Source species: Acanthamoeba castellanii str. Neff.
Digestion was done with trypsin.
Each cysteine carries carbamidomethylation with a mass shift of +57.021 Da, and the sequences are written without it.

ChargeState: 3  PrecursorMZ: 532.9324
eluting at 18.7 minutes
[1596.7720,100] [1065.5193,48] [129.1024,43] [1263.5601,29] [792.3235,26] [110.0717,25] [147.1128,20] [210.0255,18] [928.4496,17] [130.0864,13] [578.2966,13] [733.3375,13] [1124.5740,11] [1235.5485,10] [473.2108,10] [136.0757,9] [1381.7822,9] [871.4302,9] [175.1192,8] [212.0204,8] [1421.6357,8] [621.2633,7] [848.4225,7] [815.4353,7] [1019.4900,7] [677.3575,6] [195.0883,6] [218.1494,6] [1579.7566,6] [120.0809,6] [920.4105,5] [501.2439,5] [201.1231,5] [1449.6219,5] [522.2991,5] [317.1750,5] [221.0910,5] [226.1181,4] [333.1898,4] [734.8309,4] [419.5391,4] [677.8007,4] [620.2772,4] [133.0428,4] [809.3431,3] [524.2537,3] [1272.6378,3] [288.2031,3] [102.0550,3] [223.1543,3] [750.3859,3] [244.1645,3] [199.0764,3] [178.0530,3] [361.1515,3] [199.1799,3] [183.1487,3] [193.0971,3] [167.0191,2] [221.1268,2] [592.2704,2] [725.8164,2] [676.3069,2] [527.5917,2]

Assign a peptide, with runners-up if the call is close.
SNRDFGDKVCSLAK
Confidence: near certain, 99%

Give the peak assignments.
120.08 [immonium F], 129.10 [y1-H2O+], 130.09 [y1-NH3+], 133.04 [immonium C(cam)], 147.11 [y1+], 201.12 [y2-NH3+], 218.15 [y2+], 361.15 [internal CSL], 473.21 [b4+], 501.24 [b9-H2O++], 578.30 [y5+], 620.28 [b5+], 677.36 [y6+], 792.32 [b7+], 920.41 [b8+], 1019.49 [b9+], 1124.57 [y10+], 1596.77 [precursor+]

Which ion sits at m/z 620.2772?
The annotation at m/z 620.2772 is b5+, which stands for the first 5 residues (SNRDF), charge 1+.